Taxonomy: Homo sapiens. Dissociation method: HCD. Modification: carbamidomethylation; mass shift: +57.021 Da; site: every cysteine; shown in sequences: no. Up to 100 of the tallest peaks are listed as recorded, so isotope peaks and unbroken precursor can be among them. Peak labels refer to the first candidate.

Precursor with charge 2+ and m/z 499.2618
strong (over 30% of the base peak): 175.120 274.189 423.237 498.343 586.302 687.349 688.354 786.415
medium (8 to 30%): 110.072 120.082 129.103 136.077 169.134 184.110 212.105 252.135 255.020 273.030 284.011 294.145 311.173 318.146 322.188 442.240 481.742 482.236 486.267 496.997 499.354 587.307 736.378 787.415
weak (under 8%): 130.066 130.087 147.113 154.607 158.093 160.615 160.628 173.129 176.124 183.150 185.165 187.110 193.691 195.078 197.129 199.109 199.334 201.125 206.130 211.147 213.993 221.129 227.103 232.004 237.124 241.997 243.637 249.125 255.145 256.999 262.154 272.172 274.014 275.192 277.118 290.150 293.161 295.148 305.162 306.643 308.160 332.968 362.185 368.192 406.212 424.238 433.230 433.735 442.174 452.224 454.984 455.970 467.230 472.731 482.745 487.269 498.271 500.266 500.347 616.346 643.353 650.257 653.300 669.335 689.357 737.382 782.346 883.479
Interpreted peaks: 175.12 y1 +R | 322.19 y2 +F | 423.24 y3 +T | 586.30 y4 +Y | 687.35 y5 +T | 786.42 y6 +V | 883.48 y7 +P | 442.24 y7++ | 212.11 b2 +NP | 311.17 b3 +V | 158.09 y1-NH3 | 305.16 y2-NH3 | 406.21 y3-NH3 | 669.34 y5-H2O | 433.23 y7-H2O++ | 195.08 b2-NH3 | 293.16 b3-H2O | 294.15 b3-NH3 | 184.11 a2 | 169.13 internal-PV-CO | 173.13 internal-VT-CO | 197.13 internal-PV | 201.13 internal-VT | 221.13 internal-TF-CO | 249.13 internal-TF | 120.08 imm(F) | 136.08 imm(Y) | 176.12 y1 13C | 295.15 b3-NH3 13C | 424.24 y3 13C | 433.74 y7-H2O++ 13C | 587.31 y4 13C | 688.35 y5 13C | 689.36 y5 13C2 | 787.42 y6 13C
Putative peptide: NPVTYTFR
ID confidence: 99%
Lower-ranked matches: -
Mods: none | Formula: C46H68N12O13 | Calculated mass: 996.5029 Da | Mass error: +6.2 ppm | Backbone bonds with an ion: 7 of 7